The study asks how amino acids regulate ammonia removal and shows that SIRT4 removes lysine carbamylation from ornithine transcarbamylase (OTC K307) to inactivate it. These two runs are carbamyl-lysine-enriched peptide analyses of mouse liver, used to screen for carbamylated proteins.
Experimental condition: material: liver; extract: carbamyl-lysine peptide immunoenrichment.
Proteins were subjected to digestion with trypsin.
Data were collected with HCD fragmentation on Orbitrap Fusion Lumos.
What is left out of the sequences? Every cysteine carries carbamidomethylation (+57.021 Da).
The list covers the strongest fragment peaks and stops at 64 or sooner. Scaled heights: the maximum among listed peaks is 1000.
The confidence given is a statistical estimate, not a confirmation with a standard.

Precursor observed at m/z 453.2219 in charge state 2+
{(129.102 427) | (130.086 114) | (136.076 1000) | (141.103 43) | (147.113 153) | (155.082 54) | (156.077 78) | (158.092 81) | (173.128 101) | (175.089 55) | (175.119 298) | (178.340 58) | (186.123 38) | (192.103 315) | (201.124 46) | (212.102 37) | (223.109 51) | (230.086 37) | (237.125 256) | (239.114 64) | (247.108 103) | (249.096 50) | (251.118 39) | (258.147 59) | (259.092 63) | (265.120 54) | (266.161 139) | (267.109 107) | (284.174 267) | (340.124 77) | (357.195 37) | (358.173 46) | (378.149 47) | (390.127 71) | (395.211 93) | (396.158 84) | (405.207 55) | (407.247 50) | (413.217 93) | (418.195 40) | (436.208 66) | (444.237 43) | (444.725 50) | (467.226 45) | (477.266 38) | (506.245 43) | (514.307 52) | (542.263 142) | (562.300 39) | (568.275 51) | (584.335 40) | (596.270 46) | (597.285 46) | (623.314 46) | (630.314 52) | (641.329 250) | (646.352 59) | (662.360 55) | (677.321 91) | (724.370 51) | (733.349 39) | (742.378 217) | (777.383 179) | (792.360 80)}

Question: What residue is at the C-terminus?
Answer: Residue: lysine (K).

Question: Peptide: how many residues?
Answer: Residues: 7.

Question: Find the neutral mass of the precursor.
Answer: 904.429 Da, obtained as 2 × (m/z − 1.00728).

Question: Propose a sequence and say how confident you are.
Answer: YTVEEHK, firm

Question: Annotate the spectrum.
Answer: immonium Y 136.076 | y1-H2O 129.102 | y2 284.174 | a2 237.125 | y5 641.329 | y6 742.378 | y1 147.113 | y4 542.263 | y2-H2O 266.161 | y1-NH3 130.086 | EH internal 267.109 | b2-H2O 247.108 | TV-CO internal 173.128 | y3-H2O 395.211 | y3 413.217 | EH-CO internal 239.114 | EE internal 259.092 | b2 265.120 | y6-H2O 724.370 | TV internal 201.124 | y5-H2O 623.314

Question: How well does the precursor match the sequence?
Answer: Theory gives m/z 453.2218; the error is then +0.2 ppm.

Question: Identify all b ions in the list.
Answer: b2.